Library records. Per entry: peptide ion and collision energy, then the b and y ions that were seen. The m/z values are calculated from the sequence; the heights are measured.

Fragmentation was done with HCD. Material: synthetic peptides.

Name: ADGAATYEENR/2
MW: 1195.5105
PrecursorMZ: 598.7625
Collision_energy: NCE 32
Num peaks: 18
175.119 6 y1
187.071 22 b2
244.093 69 b3
289.162 17 y2
315.130 27 b4
355.659 3 y5²⁺
386.167 6 b5
406.183 4 y6²⁺
418.204 16 y3
441.701 2 y7²⁺
487.215 2 b6
547.247 30 y4
710.310 62 y5
811.358 99 y6
882.395 100 y7
953.432 11 y8
1010.454 31 y9
1125.481 3 y10

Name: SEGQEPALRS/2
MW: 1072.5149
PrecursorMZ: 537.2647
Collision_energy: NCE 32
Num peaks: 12
217.082 31 b2
262.151 7 y2
272.166 5 y5²⁺
274.103 5 b3
375.235 3 y3
402.162 5 b4
446.272 4 y4
531.205 5 b5
543.325 100 y5
672.367 33 y6
800.426 7 y7
857.448 62 y8

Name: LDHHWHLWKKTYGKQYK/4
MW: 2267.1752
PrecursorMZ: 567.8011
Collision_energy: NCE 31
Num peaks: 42
147.113 11 y1
229.118 5 b2
310.176 6 y2
312.179 1 y5²⁺
366.177 7 b3
393.711 3 y6²⁺
413.691 8 b6²⁺
438.235 3 y3
444.235 4 y7²⁺
461.247 4 b10³⁺
470.233 5 b7²⁺
481.610 4 y11³⁺
494.930 2 b11³⁺
503.236 5 b4
508.282 5 y8²⁺
527.296 4 y12³⁺
549.284 6 b12³⁺
566.330 2 y4
568.292 100 b13³⁺
572.330 7 y9²⁺
589.323 5 y13³⁺
610.990 2 b14³⁺
623.351 10 y5
627.320 2 b9²⁺
635.009 12 y14³⁺
653.676 2 b15³⁺
665.369 14 y10²⁺
680.695 13 y15³⁺
689.315 3 b5
691.367 2 b10²⁺
708.031 4 b16³⁺
719.038 9 y16³⁺
721.911 10 y11²⁺
786.414 7 y6
790.441 3 y12²⁺
826.374 4 b6
883.480 3 y13²⁺
887.462 7 y7
939.458 1 b7
952.010 2 y14²⁺
1015.557 3 y8
1143.652 2 y9

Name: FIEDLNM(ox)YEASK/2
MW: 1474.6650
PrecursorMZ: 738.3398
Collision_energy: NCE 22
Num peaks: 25
147.113 7 y1
234.145 17 y2
261.160 79 b2
305.182 23 y3
390.202 23 b3
429.687 1 y7²⁺
434.225 11 y4
486.229 2 y8²⁺
505.229 23 b4
597.288 15 y5
608.264 35 y10²⁺
618.313 14 b5
664.806 13 y11²⁺
732.356 4 b6
744.323 13 y6
858.366 45 y7
879.392 4 b7
971.450 16 y8
1042.455 3 b8
1086.477 43 y9
1171.498 5 b9
1215.520 100 y10
1242.535 4 b10
1328.604 2 y11
1329.567 4 b11

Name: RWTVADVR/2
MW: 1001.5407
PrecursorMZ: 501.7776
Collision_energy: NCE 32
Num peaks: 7
175.119 7 y1
274.187 100 y2
614.341 2 b5
660.367 2 y6
729.368 78 b6
828.436 2 b7
846.447 4 y7

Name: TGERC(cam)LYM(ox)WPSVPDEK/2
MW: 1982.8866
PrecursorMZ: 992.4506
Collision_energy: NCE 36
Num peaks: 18
147.113 9 y1
159.076 1 b2
276.155 42 y2
391.182 14 y3
444.220 4 b4
488.235 100 y4
514.220 4 b8²⁺
587.304 5 y5
604.251 2 b5
607.260 1 b9²⁺
717.335 5 b6
771.388 14 y7
880.398 13 b7
957.468 4 y8
1027.434 19 b8
1213.513 9 b9
1397.598 3 b11
1496.666 3 b12

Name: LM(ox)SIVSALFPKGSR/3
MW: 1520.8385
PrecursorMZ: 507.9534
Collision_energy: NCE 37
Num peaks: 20
175.119 6 y1
261.127 13 b2
272.664 18 y5²⁺
319.172 10 y3
346.198 9 y6²⁺
348.159 16 b3
402.740 3 y7²⁺
438.259 7 y8²⁺
447.267 12 y4
481.775 19 y9²⁺
531.309 15 y10²⁺
544.320 100 y5
631.367 5 y12²⁺
674.371 3 b13²⁺
691.389 44 y6
804.473 29 y7
875.510 22 y8
962.542 60 y9
1061.610 31 y10
1174.694 1 y11

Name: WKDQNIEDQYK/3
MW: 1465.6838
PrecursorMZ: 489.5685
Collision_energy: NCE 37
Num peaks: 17
147.113 40 y1
215.608 2 b3²⁺
310.176 84 y2
315.182 13 b2
336.659 3 b5²⁺
398.198 2 y6²⁺
430.208 17 b3
438.235 22 y3
515.235 2 b8²⁺
553.262 68 y4
558.267 17 b4
640.810 3 y10²⁺
672.310 22 b5
682.304 100 y5
795.388 18 y6
909.431 3 y7
1152.517 3 y9

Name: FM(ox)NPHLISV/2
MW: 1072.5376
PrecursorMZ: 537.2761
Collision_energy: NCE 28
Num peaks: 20
118.086 18 y1
205.118 100 y2
295.111 37 b2
318.202 6 y3
322.136 26 b5²⁺
378.679 65 b6²⁺
409.154 12 b3
431.286 2 y4
435.221 21 b7²⁺
463.742 3 y8²⁺
478.737 22 b8²⁺
506.207 1 b4
568.345 31 y5
643.266 40 b5
665.398 25 y6
756.350 53 b6
779.441 30 y7
869.434 50 b7
926.476 15 y8
956.466 10 b8

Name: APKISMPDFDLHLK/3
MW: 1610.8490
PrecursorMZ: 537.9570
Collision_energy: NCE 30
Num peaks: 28
147.113 12 y1
169.097 12 b2
249.158 4 b5²⁺
255.674 2 y4²⁺
260.197 11 y2
297.192 7 b3
313.187 1 y5²⁺
314.678 2 b6²⁺
386.721 17 y6²⁺
397.256 19 y3
410.276 14 b4
420.718 6 b8²⁺
444.235 1 y7²⁺
492.761 100 y8²⁺
497.308 27 b5
510.340 29 y4
625.367 38 y5
628.349 71 b6
658.339 2 y11²⁺
676.837 2 b12²⁺
722.387 13 y12²⁺
770.913 10 y13²⁺
772.435 55 y6
840.428 18 b8
887.462 52 y7
984.515 70 y8
1102.524 1 b10
1202.587 4 y10

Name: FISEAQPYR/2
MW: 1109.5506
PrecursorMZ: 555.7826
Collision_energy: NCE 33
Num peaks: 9
175.119 5 y1
261.160 12 b2
348.192 2 b3
435.235 13 y3
563.294 6 y4
634.331 16 y5
763.373 9 y6
850.405 100 y7
963.489 5 y8

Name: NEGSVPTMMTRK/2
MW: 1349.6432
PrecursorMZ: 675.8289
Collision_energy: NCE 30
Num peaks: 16
147.113 5 y1
244.093 20 b2
301.114 7 b3
388.146 14 b4
432.725 9 y7²⁺
482.259 3 y8²⁺
487.215 1 b5
535.302 1 y4
554.286 7 y10²⁺
618.807 3 y11²⁺
666.343 4 y5
767.390 1 y6
864.443 100 y7
963.511 10 y8
1050.543 8 y9
1107.565 19 y10

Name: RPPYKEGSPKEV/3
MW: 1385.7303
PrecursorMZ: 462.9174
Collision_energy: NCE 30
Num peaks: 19
118.086 25 y1
247.129 6 y2
254.161 36 b2
351.214 6 b3
375.224 8 y3
386.211 58 b6²⁺
437.237 8 y8²⁺
458.238 17 b8²⁺
472.277 40 y4
506.764 21 b9²⁺
514.277 100 b4
570.812 80 b10²⁺
615.822 7 y11²⁺
616.330 32 y6
635.333 32 b11²⁺
642.372 40 b5
745.373 30 y7
873.468 8 y8
915.468 14 b8

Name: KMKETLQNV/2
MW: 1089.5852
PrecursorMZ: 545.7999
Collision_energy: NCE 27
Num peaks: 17
118.086 7 y1
232.129 75 y2
260.143 14 b2
360.188 13 y3
366.210 3 b6²⁺
388.238 10 b3
430.239 17 b7²⁺
473.272 9 y4
487.260 53 b8²⁺
517.280 10 b4
574.320 5 y5
618.328 12 b5
731.412 37 b6
831.457 22 y7
859.471 100 b7
962.498 35 y8
973.514 10 b8